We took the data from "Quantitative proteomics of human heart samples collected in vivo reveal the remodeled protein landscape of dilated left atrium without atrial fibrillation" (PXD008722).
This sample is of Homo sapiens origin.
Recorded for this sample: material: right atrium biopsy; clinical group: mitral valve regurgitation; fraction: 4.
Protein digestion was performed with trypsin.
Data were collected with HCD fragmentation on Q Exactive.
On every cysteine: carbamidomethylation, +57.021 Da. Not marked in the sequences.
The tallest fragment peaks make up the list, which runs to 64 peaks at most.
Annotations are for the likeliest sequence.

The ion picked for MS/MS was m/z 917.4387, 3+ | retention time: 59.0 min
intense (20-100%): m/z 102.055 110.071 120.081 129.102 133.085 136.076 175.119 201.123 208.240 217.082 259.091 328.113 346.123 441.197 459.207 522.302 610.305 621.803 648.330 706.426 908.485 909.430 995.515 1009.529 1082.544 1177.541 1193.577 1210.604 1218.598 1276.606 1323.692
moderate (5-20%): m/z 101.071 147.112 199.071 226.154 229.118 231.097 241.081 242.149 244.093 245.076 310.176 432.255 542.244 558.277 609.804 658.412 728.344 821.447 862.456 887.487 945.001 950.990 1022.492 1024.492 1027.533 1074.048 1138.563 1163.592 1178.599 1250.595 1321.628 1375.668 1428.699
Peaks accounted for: imm Q at 101.071; imm E at 102.055; imm Y at 136.076; y1 at 175.119; b2-H2O at 199.071; b2 at 217.082; b3-H2O at 328.113; b3 at 346.123; y11^2 at 658.412; y15^2 at 887.487; y16^2 at 945.001; y17^2 at 1009.529; y18^2 at 1074.048; y19^2 at 1138.563
Peptide candidates:
  SEEEEEEDEDVDLAQVLAYLLRR (90%)
PTMs: none
Error: +0.5 ppm
Share of listed intensity explained: 24%
Bonds covered: 9 of 22
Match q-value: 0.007
From protein: DDB1- and CUL4-associated factor 11 (DCAF11, Q8TEB1)
Organism: Homo sapiens